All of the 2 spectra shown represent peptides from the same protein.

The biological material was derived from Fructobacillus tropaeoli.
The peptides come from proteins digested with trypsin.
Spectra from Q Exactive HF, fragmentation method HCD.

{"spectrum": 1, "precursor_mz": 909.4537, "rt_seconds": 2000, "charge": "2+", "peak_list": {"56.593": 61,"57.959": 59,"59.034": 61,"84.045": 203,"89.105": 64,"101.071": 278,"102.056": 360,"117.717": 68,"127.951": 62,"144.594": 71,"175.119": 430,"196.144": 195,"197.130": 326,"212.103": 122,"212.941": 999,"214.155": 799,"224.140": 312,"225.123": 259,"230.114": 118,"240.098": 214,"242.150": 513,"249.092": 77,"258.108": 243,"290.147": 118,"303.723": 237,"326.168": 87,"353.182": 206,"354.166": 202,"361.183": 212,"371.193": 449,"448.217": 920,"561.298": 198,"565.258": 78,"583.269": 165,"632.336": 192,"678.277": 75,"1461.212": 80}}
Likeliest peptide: QLEQTGTATQQAISADR (99%)
Peak annotations: 84.045 [E-18 immonium], 101.071 [a1], 102.056 [E immonium], 175.119 [y1], 212.103 [QT-18 internal], 214.155 [a2], 224.140 [b2-18], 225.123 [b2-17], 230.114 [QT internal], 240.098 [EQ-18 internal], 242.150 [b2], 258.108 [EQ internal], 290.147 [y2], 353.182 [b3-18], 354.166 [b3-17], 361.183 [y3], 371.193 [b3], 448.217 [y4], 561.298 [y5], 583.269 [b5-17], 632.336 [y6]

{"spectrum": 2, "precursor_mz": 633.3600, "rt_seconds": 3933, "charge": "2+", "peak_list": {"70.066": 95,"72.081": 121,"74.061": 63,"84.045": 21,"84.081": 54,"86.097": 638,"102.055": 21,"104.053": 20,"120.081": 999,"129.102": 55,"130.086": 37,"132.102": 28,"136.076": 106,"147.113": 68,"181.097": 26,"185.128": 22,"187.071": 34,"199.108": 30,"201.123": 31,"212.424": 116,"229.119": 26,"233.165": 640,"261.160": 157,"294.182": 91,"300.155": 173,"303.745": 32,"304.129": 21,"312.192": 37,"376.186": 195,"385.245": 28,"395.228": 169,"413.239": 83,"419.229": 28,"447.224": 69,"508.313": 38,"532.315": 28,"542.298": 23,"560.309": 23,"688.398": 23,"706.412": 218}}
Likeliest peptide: FLDALPTLTFK (99%)
Peak annotations: 70.066 [P immonium], 74.061 [T immonium], 84.081 [K-17 immonium], 86.097 [L/I immonium], 120.081 [F immonium], 129.102 [y1-18], 130.086 [y1-17], 147.113 [y1], 181.097 [PT-18 internal], 185.128 [AL internal], 187.071 [DA internal], 199.108 [PT internal], 201.123 [LD-28 internal], 229.119 [LD internal], 233.165 [a2], 261.160 [b2], 294.182 [y2], 300.155 [LDA internal], 312.192 [LPT internal], 376.186 [b3], 395.228 [y3], 413.239 [LDAL internal], 419.229 [a4], 447.224 [b4], 508.313 [y4], 532.315 [a5], 542.298 [b5-18], 560.309 [b5], 688.398 [y6-18], 706.412 [y6]

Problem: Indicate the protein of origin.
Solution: Conserved extracellular matrix binding protein (FTRO_0010590, A0A3F3GY40).

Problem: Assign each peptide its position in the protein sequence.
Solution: FLDALPTLTFK (170-180), QLEQTGTATQQAISADR (189-205).

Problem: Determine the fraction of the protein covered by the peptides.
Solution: 7% (28 of 392 residues).